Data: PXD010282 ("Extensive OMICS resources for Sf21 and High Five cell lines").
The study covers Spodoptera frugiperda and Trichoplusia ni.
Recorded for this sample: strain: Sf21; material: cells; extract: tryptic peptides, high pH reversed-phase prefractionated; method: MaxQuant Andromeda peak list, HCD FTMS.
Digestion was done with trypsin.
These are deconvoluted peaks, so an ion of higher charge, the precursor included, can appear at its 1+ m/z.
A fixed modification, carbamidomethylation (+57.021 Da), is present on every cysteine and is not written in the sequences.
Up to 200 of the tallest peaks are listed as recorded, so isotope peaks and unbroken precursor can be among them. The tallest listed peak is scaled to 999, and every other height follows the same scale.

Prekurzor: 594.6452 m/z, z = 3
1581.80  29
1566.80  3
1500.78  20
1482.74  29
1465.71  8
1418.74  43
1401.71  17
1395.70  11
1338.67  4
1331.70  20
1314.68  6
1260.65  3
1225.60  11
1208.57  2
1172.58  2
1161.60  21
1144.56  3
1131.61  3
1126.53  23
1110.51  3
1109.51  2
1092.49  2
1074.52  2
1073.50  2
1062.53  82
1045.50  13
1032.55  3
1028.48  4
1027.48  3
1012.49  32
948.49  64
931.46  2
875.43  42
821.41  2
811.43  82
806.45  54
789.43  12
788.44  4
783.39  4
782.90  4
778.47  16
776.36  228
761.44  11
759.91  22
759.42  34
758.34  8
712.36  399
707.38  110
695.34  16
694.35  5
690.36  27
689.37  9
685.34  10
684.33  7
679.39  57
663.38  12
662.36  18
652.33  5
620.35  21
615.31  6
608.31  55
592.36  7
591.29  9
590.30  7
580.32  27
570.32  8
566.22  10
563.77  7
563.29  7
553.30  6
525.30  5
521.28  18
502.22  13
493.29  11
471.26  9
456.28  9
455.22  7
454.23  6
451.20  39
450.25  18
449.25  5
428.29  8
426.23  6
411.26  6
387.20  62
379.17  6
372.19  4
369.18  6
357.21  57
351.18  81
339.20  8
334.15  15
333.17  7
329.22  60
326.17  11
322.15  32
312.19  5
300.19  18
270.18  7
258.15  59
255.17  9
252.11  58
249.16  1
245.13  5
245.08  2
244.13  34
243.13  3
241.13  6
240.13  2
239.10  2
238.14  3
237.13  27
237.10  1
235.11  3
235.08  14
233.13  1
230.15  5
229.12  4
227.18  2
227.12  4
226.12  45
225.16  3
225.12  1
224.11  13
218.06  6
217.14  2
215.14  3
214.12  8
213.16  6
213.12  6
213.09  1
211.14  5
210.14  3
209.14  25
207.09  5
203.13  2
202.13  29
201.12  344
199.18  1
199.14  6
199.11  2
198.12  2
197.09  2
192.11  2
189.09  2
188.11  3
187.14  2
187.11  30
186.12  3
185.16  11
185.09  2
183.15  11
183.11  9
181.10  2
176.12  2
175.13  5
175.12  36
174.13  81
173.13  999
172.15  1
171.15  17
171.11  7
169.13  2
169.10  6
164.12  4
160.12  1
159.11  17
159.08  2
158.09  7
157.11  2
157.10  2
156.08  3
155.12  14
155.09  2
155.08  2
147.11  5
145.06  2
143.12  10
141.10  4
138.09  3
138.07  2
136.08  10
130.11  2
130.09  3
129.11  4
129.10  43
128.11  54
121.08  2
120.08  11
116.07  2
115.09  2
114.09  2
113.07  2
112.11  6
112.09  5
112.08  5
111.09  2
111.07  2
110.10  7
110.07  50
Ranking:
* TVVSGLVNHVPIDEM[Oxidation]R (99%)
Modifications: oxidation on M15 | Molecular formula: C76H128N22O25S | Monoisotopic mass: 1780.9142 Da | Error: -0.2 ppm | Explained intensity: 74% | Measured neutral mass: 1780.914 Da | Residues whose order the peaks leave open: T1-V2, P11-I12
Fragment assignments: 110.07 -> imm. H, 111.07 -> imm. H M+1, 112.09 -> imm. R-NH3, 143.12 -> int. GL-CO, 145.06 -> int. SG, 157.11 -> y1-H2O, 158.09 -> y1-NH3, 159.11 -> int. VS-CO, 160.12 -> int. VS-CO M+1, 169.10 -> int. VS-H2O, 171.11 -> int. GL, 171.15 -> int. VV-CO, 172.15 -> int. VV-CO M+1, 173.13 -> a2, 174.13 -> a2 M+1, 175.12 -> y1, 175.13 -> a2 M+2, 176.12 -> y1 M+1, 183.11 -> b2-H2O, 183.15 -> int. PI-CO, 185.16 -> int. LV-CO, 186.12 -> int. VN-CO, 187.11 -> int. VS, 188.11 -> int. VS M+1, 199.14 -> int. VV, 201.12 -> b2, 202.13 -> b2 M+1, 203.13 -> b2 M+2, 209.14 -> int. HV-CO, 210.14 -> int. HV-CO M+1, 211.14 -> int. PI, 213.16 -> int. LV, 214.12 -> int. VN, 224.11 -> int. NH-CO, 225.12 -> int. NH-CO M+1, 226.12 -> int. VSG-H2O, 227.12 -> int. VSG-H2O M+1, 229.12 -> int. ID, 237.13 -> int. HV, 238.14 -> int. HV M+1, 244.13 -> int. VSG, 245.08 -> int. DE, 245.13 -> int. VSG M+1, 252.11 -> int. NH, 270.18 -> int. GLV, 300.19 -> b3, 322.15 -> y2, 351.18 -> int. VNH, 357.21 -> int. VSGL, 387.20 -> y3-CH4SO, 426.23 -> b5-H2O, 450.25 -> int. VNHV, 451.20 -> y3, 455.22 -> int. PIDE, 502.22 -> y4-CH4SO, 563.77 -> y9 2+, 566.22 -> y4, 615.31 -> y5-CH4SO, 712.36 -> y6-CH4SO, 758.34 -> y6-H2O, 776.36 -> y6, 782.90 -> y14-NH3 2+, 783.39 -> y14-NH3 2+ M+1, 811.43 -> y7-CH4SO, 875.43 -> y7, 948.49 -> y8-CH4SO, 1012.49 -> y8, 1062.53 -> y9-CH4SO, 1109.51 -> y9-NH3, 1110.51 -> y9-NH3 M+1, 1126.53 -> y9, 1161.60 -> y10-CH4SO, 1208.57 -> y10-NH3, 1225.60 -> y10, 1331.70 -> y12-CH4SO, 1338.67 -> y11, 1395.70 -> y12, 1418.74 -> y13-CH4SO, 1465.71 -> y13-NH3, 1482.74 -> y13, 1581.80 -> y14